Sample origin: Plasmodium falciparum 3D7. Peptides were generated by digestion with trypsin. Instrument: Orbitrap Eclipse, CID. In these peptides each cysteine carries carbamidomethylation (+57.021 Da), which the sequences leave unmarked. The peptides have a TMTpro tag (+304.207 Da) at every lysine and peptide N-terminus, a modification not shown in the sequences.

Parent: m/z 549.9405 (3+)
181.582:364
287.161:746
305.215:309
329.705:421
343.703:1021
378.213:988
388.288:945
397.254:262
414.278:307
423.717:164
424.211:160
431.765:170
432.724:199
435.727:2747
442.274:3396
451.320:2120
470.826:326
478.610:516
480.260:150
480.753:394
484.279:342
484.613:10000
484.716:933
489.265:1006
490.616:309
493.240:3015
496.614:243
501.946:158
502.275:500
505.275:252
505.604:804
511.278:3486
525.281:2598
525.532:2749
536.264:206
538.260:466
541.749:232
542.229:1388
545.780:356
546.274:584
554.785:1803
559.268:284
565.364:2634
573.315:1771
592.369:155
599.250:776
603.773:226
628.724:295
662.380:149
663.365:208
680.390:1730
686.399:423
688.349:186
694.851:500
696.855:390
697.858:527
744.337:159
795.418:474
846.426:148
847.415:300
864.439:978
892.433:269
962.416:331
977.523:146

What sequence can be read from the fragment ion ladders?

The neutral mass calculated from the precursor m/z 549.9405 and charge 3+ is 1646.800 Da.

Beginning at water plus a proton (19.018), read the y ions from the C-terminus:
y1 451.320: +432.302 = K(+304.21)
y2 565.364: +114.044 = N
y3 680.390: +115.026 = D
y4 795.418: +115.028 = D
y5 962.416: +166.998 = S(+79.97)
The gap from the last y ion to the whole peptide (MH+) is 685.39, which corresponds to an open gap

b ladder, starting at 1.007 for a proton, read from the N-terminus:
b1 442.274: +441.267 = H with the terminal +304.21
b2 573.315: +131.041 = M
b3 686.399: +113.084 = L/I

Peptide: HMLS[+79.9663]DDNK | calculated mass: 1646.798 Da. The ladders do not distinguish L from I.

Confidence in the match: almost certain, 99%
Peak labels: y1 = 451.320; y2 = 565.364; y3 = 680.390; y4 = 795.418; y5 = 962.416; y7²⁺ = 603.773; b1 = 442.274; b2 = 573.315; b2²⁺ = 287.161; b3 = 686.399; b3²⁺ = 343.703; b5²⁺ = 484.716; b6²⁺ = 542.229; b7²⁺ = 599.250; y3-H2O = 662.380; y3-NH3 = 663.365; y5-H3PO4 = 864.439; y5-H3PO4²⁺ = 432.724; y6-H3PO4 = 977.523; y6-H3PO4²⁺ = 489.265; y7-H3PO4²⁺ = 554.785; b4-H3PO4²⁺ = 378.213; b5-H3PO4²⁺ = 435.727; b6-H3PO4²⁺ = 493.240; a1 = 414.278; whole tag = 305.215